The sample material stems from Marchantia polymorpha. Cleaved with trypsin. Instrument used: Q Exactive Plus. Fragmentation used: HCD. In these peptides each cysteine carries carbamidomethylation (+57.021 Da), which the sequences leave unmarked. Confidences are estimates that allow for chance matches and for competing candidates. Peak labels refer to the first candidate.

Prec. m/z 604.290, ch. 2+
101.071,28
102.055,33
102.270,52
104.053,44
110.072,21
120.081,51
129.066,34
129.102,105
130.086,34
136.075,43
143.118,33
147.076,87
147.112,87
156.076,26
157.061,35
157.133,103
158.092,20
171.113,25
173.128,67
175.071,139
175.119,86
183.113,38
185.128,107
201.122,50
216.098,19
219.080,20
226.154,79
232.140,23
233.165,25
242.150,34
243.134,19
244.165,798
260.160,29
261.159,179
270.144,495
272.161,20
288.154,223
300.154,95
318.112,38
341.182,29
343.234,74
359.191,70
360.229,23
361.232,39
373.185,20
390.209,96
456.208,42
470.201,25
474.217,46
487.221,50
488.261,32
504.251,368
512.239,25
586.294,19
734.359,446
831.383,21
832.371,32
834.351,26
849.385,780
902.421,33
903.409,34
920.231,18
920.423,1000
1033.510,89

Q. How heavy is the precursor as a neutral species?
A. Neutral mass: 1206.565 Da; formula: (m/z − 1.00728) × 2.

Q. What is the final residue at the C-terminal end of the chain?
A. It is arginine (R).

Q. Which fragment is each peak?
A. 175.119 y1; 232.140 y2; 390.209 y4; 504.251 y5; 734.359 y7; 849.385 y8; 920.423 y9; 1033.510 y10; 175.071 b2; 288.154 b3; 359.191 b4; 474.217 b5; 158.092 y1-NH3; 373.185 y4-NH3; 487.221 y5-NH3; 586.294 y6-NH3; 831.383 y8-H2O; 157.061 b2-H2O; 270.144 b3-H2O; 341.182 b4-H2O; 456.208 b5-H2O; 147.076 a2; 260.160 a3; 157.133 internal IA-CO; 173.128 internal SI-CO; 183.113 internal SI-H2O; 185.128 internal IA; 201.122 internal SI; 216.098 internal NT; 272.161 internal SIA; 300.154 internal IAD; 318.112 internal ADM; 104.053 imm(M)

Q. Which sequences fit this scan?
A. SSIADMVNTGGR [0.99]

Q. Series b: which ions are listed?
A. b2, b3, b4 and b5.

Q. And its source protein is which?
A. Cytosol aminopeptidase domain-containing protein (AXG93_1154s2100, A0A176WSD8), residues 757 to 768 (other genes whose proteins hold it: 1).

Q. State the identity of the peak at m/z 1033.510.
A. At m/z 1033.510: y10, corresponding to the last 10 residues (IADMVNTGGR), charge 1+.